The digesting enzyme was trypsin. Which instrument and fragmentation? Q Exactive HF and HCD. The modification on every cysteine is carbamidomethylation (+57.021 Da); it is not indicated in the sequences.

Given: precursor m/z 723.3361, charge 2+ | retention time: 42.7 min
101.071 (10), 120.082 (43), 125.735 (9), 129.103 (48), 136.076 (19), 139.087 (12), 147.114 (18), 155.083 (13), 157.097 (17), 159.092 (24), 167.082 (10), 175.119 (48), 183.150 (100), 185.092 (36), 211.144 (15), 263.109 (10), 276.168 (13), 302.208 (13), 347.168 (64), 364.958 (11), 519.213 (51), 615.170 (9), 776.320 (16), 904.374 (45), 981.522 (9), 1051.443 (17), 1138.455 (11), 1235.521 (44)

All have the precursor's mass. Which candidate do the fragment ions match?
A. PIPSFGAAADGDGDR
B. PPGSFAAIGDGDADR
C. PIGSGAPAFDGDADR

Option: A; peptide: PIPSFGAAADGDGDR.

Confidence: near certain
Matched peaks: 183.150 = a2, 347.168 = y3, 519.213 = y5, 175.119 = y1, 904.374 = y10, 1235.521 = y13, 120.082 = F immonium, 185.092 = PS internal, 1051.443 = y11, 157.097 = PS-CO internal, 776.320 = y8, 211.144 = b2, 1138.455 = y12, 167.082 = PS-H2O internal